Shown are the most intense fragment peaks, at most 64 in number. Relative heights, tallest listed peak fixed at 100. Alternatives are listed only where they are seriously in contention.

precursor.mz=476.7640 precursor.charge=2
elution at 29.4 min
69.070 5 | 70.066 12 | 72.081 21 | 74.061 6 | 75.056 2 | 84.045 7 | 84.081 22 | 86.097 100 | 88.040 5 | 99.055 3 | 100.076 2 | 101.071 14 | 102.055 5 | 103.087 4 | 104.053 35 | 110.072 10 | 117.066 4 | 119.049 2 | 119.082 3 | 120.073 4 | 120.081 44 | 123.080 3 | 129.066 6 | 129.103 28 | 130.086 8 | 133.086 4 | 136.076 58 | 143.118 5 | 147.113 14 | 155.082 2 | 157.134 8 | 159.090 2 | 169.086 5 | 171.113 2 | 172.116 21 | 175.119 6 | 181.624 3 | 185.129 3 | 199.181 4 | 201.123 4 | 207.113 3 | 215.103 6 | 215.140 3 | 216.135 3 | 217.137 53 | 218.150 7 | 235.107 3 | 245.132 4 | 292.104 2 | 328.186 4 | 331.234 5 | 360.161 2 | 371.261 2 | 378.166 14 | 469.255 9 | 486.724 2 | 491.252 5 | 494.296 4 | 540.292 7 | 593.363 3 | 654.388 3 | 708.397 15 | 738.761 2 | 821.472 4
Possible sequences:
1) MIDVYIAK (0.99)
Formula: C44H73N9O12S; Calculated monoisotopic mass: 951.5099 Da; Species: Anaerostipes caccae; Residues the ladder does not order: none
Marked peaks:
* 147.113 = y1+ +K
* 218.150 = y2+ +A
* 331.234 = y3+ +I
* 494.296 = y4+ +Y
* 593.363 = y5+ +V
* 708.397 = y6+ +D
* 821.472 = y7+ +I
* 245.132 = b2+ +MI
* 360.161 = b3+ +D
* 129.103 = y1-H2O+
* 130.086 = y1-NH3+
* 201.123 = y2-NH3+
* 217.137 = a2+
* 157.134 = internal IA-CO
* 185.129 = internal IA
* 215.103 = internal DV
* 328.186 = internal IDV
* 378.166 = internal DVY
* 491.252 = internal IDVY
* 72.081 = imm(V)
* 84.081 = imm(K-NH3)
* 86.097 = imm(L/I)
* 88.040 = imm(D)
* 104.053 = imm(M)
* 136.076 = imm(Y)

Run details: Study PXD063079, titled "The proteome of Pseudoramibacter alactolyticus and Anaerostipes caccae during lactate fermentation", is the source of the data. Species listed for the study: Anaerostipes caccae and Pseudoramibacter alactolyticus. Recorded for this sample: material: cells; time: mid-exponential phase. The digest was prepared with trypsin. Instrument and fragmentation method: Q Exactive, HCD.